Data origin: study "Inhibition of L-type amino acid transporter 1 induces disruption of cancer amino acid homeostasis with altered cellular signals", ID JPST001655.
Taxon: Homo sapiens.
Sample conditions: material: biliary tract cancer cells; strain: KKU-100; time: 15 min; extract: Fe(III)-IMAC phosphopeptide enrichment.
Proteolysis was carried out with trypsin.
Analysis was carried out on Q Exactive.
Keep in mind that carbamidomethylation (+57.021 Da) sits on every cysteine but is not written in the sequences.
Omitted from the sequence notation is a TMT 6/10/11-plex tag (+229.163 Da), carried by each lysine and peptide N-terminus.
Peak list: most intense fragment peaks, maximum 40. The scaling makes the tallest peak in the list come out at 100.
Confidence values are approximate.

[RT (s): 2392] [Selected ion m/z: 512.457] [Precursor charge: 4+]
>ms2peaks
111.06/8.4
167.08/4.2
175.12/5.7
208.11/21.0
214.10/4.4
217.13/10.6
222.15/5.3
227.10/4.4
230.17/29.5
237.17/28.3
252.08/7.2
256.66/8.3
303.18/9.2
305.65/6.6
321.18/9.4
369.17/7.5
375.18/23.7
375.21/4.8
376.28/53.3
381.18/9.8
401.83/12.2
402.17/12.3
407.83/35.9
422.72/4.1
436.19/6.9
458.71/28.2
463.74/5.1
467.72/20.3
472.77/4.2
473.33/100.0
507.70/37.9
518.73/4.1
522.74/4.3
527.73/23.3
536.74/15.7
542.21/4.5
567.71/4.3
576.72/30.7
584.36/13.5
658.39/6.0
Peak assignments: y_1 +K 376.28 | y_2 +P 473.33 | y_2^2 237.17 | b_2^2 +GR 222.15 | b_3^2 +S[Phospho] 305.65 | b_6^2 +ECD 507.70 | y_3-18 584.36 | b_3-98^2 256.66 | b_4-98^2 321.18 | b_6-98^2 458.71 | b_7-98^2 542.21 | PE internal 227.10 | intact tag 230.17
Sequences that fit:
* GRS[Phospho]ECDS[Phospho]S[Phospho]PEPK [confident, 98%]
Modifications: phosphorylation on S3, phosphorylation on S7 and phosphorylation on S8; Formula: C68[13C]8H128N19[15N]2O36P3S; Matched intensity: 52%; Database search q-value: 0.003; Species: Homo sapiens